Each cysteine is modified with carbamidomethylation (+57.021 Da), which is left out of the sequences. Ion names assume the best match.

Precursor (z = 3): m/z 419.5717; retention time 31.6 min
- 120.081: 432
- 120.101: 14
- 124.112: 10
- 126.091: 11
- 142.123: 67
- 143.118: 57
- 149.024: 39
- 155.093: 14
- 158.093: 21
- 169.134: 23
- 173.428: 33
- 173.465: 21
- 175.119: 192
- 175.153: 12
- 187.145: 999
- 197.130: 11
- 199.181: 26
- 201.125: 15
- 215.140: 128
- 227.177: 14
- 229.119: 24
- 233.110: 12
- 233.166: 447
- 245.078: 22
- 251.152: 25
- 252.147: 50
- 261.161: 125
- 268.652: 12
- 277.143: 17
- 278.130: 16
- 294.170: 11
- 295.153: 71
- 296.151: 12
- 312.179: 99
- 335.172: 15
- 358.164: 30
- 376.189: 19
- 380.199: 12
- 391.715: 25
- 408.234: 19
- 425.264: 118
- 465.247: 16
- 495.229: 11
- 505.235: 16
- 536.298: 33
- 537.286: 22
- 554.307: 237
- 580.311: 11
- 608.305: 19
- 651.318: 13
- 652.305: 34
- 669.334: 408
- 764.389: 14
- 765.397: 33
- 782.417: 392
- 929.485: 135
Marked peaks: 175.119 y1, 312.179 y2, 425.264 y3, 554.307 y4, 669.334 y5, 335.172 y5(2+), 782.417 y6, 391.715 y6(2+), 929.485 y7, 465.247 y7(2+), 215.140 b2, 158.093 y1-17, 294.170 y2-18, 295.153 y2-17, 408.234 y3-17, 536.298 y4-18, 268.652 y4-18(2+), 651.318 y5-18, 652.305 y5-17, 765.397 y6-17, 197.130 b2-18, 187.145 a2, 199.181 IL-28 internal, 201.125 LD-28 internal, 227.177 IL internal, 229.119 LD internal, 233.166 LF-28 internal, 245.078 DE internal, 251.152 IH internal, 261.161 LF internal, 358.164 LDE internal, 376.189 FLD internal, 505.235 FLDE internal, 120.081 imm F
Leading candidate: TILFLDEIHR
Confidence in the match: near certain
Molecular formula: C58H93N15O16; Calculated mass: 1255.6925 Da; Share of listed intensity explained: 89%; Backbone bonds with an ion: 8 of 9; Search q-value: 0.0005; Organism: Fusobacterium nucleatum; Neutral mass: 1255.693 Da

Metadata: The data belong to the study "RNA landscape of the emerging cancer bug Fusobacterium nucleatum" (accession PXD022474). Sample from Fusobacterium nucleatum subsp. nucleatum ATCC 23726. The study maps the RNA landscape of Fusobacterium nucleatum and tests the regulatory sRNA FoxI by proteomics. Total protein or outer membrane fractions were analysed from bacteria carrying an empty vector, a FoxI overexpression plasmid, or a plasmid expressing the mutant FoxI-3C, with a gel region of interest analysed. Conditions of this sample: strain: ATCC 23726. The peptides result from digestion with trypsin. Setup: Orbitrap Fusion, HCD.